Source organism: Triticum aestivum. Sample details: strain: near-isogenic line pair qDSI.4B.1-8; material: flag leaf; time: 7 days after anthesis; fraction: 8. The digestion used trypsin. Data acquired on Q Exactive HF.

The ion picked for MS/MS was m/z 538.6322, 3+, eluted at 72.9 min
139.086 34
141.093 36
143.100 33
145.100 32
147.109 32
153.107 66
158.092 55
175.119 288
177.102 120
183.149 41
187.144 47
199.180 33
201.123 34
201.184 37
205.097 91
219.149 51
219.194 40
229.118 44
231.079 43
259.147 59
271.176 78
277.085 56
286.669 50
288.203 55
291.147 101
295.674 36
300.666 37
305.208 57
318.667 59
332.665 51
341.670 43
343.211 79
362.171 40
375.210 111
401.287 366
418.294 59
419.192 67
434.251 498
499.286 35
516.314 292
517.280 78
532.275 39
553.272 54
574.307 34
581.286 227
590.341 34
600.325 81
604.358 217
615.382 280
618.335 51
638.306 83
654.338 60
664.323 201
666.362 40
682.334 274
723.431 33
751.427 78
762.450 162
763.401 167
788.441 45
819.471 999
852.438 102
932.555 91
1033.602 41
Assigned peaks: 175.119 -> y1 +R; 288.203 -> y2 +L; 401.287 -> y3 +L; 516.314 -> y4 +D; 615.382 -> y5 +V; 762.450 -> y6 +F; 819.471 -> y7 +G; 932.555 -> y8 +L; 1033.602 -> y9 +T; 434.251 -> b1 +[+304.2054]-E; 581.286 -> b2 +M[+15.9949]; 682.334 -> b3 +T; 852.438 -> b5 +LG; 158.092 -> y1-NH3; 271.176 -> y2-NH3; 499.286 -> y4-NH3; 618.335 -> b3-CH4SO; 664.323 -> b3-H2O; 788.441 -> b5-CH4SO; 654.338 -> a3; 177.102 -> int. GF-CO; 201.123 -> int. DL-CO; 205.097 -> int. GF; 229.118 -> int. DL; 362.171 -> int. M[+15.9949]TL; 419.192 -> int. M[+15.9949]TLG
Proposed peptide: [+304.2054]-EM[+15.9949]TLGFVDLLR, 99%
Modifications: an iTRAQ 8-plex tag on the N-terminus and oxidation on M2
Calculated monoisotopic mass: 1612.8801 Da
Precursor mass error: -3.3 ppm
Matched intensity: 67%
Neutral mass: 1612.875 Da